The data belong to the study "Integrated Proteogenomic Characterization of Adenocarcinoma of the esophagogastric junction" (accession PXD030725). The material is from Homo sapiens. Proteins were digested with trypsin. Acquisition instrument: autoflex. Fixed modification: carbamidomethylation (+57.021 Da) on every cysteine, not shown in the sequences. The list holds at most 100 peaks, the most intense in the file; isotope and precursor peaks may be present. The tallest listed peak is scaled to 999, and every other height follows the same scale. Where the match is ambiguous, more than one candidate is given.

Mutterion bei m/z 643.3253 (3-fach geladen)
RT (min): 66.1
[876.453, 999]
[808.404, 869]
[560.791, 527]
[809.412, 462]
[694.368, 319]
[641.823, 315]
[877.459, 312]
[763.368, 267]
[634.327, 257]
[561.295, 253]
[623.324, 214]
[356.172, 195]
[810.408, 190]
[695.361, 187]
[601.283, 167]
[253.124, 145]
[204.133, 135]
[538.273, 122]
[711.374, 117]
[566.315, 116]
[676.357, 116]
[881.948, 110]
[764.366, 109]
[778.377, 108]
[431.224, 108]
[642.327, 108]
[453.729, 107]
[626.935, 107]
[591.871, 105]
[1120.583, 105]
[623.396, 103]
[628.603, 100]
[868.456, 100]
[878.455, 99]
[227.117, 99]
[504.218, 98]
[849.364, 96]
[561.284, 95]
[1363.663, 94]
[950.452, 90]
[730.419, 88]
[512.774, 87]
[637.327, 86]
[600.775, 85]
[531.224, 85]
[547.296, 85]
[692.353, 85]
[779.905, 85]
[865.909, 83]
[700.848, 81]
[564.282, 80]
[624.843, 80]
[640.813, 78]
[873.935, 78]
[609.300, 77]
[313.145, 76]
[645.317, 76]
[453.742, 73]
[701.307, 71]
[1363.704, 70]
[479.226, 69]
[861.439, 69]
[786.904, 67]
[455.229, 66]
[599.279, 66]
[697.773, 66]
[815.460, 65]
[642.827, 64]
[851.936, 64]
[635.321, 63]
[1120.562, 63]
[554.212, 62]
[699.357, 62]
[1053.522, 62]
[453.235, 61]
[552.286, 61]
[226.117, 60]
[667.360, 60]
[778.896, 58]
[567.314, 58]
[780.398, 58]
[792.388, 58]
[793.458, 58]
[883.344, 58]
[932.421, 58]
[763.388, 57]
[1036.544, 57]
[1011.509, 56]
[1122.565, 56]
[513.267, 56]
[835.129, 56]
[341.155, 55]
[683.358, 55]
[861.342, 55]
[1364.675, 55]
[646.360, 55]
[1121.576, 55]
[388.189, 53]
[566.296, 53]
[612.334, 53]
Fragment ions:
y5 634.327
y6 763.368
y7 876.453
y9 1120.583
y9^2+ 560.791
y14^2+ 786.904
b3 356.172
b4^2+ 227.117
b5 566.315
b6 623.324
b7 694.368
b8 808.404
b9^2+ 453.235
b16^2+ 881.948
y9-NH3^2+ 552.286
y10-NH3^2+ 609.300
y15-NH3^2+ 851.936
b7-H2O 676.357
precursor-H2O^3+ 637.327
int PQ 226.117
y9^2+ isotope 561.295
b5 isotope 567.314
y6 isotope 764.366
b8 isotope 809.412
b8 2nd isotope 810.408
y7 isotope 877.459
y7 2nd isotope 878.455
y9 isotope 1121.576
Likeliest peptide: AHFPLGANPFLERPQSF
Estimated confidence: confident
Other contenders: nothing close
Modified residues: none
Chemical formula: C91H130N24O23
Theoretical neutral mass: 1926.9741 Da
Intensity explained: 51%
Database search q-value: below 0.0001
Source protein: Calpain-7 (CAPN7, Q9Y6W3)
Protein positions: 175-191
Taxon: Homo sapiens
Observed mass: 1926.954 Da